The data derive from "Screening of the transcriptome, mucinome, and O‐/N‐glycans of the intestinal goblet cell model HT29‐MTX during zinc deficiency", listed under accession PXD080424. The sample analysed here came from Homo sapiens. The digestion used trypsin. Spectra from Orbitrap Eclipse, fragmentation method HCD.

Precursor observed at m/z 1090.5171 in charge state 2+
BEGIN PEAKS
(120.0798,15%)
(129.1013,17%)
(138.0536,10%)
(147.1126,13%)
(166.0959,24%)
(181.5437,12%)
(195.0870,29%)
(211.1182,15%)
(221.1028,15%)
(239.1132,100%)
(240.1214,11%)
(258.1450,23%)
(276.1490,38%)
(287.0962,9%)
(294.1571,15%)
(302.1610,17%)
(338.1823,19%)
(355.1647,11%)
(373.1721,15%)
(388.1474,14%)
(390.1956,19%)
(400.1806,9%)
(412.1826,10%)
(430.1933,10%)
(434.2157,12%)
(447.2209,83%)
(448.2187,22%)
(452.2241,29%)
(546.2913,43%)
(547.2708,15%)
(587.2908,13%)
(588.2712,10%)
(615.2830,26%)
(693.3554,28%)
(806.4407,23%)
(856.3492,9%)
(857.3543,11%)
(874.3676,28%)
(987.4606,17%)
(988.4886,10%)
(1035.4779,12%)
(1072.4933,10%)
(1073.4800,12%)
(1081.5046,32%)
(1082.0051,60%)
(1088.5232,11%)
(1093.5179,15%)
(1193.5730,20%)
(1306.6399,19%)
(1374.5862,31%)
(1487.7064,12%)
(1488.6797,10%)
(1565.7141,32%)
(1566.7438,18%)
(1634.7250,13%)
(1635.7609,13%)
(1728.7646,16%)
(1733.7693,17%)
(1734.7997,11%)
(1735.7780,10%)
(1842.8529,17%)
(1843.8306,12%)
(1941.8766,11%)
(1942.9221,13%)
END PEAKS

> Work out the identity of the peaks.
y1 (147.1126); y3 (390.1956); y4 (447.2209); y5 (546.2913); y6 (693.3554); y7 (806.4407); y12 (1193.5730); y13 (1306.6399); y16 (1565.7141); y18 (1842.8529); b2 (239.1132); b3 (338.1823); b4 (452.2241); b5 (615.2830); b8 (874.3676); b9 (987.4606); b14 (1374.5862); b16 (1634.7250); y1-H2O (129.1013); y2-H2O (258.1450); y3-NH3 (373.1721); y4-NH3 (430.1933); b2-H2O (221.1028); b4-H2O (434.2157); b8-H2O (856.3492); b8-NH3 (857.3543); a2 (211.1182); a5 (587.2908); precursor-H2O++ (1081.5046); precursor-NH3++ (1082.0051); int(GGGD) (287.0962); int(VGNE) (400.1806); immonium F (120.0798)

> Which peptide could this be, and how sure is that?
- HTVNYGSDLTGGGDLFVGNEK (99%)

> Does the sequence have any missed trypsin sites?
Missed cleavages: none.

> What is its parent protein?
Keratin, type I cytoskeletal 20 (KRT20, P35900), residues 51 to 71.

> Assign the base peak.
Ion b2 is the peak at m/z 239.1132: the first 2 residues (HT), charge 1+.